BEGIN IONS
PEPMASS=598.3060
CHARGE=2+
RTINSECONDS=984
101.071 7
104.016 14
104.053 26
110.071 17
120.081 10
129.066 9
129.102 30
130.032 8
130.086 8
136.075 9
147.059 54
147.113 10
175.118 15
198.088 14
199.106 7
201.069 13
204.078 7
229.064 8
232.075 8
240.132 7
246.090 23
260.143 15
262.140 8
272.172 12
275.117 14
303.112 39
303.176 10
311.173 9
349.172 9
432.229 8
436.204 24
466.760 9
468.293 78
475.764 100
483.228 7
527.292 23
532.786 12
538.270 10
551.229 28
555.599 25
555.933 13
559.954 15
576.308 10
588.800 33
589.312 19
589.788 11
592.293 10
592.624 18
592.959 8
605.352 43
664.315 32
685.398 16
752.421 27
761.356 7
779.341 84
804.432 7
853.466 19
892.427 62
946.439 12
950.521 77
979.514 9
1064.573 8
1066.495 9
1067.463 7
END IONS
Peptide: MNPTFHPVPR
Match confidence: 99%
Other contenders: none
PTMs: none; Elemental formula: C54H82N16O13S; Error: +0.5 ppm; Cleavages seen: 8 of 9; From protein: Polymer-forming cytoskeletal protein (Amuc_1453, B2UL02); Precursor neutral mass: 1194.597 Da
Peak annotations:
mz,ion
175.118,y1+
272.172,y2+
468.293,y4+
605.352,y5+
303.176,y5++
752.421,y6+
853.466,y7+
950.521,y8+
475.764,y8++
1064.573,y9+
532.786,y9++
246.090,b2+
466.760,y8-H2O++
229.064,b2-NH3+
589.788,precursor-NH3++
199.106,PT internal
104.053,Imm-M
110.071,Imm-H
120.081,Imm-F

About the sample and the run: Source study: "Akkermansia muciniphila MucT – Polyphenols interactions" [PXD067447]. Biological source: Akkermansia muciniphila ATCC BAA-835. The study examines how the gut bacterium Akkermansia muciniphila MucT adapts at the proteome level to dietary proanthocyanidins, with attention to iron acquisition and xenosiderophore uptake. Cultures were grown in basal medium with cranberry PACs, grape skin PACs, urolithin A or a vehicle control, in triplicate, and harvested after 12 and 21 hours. Sample conditions: strain: MucT (ATCC BAA-835); material: cells; medium: basal medium; treatment: vehicle control; time: 21 h. Protease: trypsin. For these measurements the instrument was Orbitrap Exploris 480 and fragmentation was done by HCD.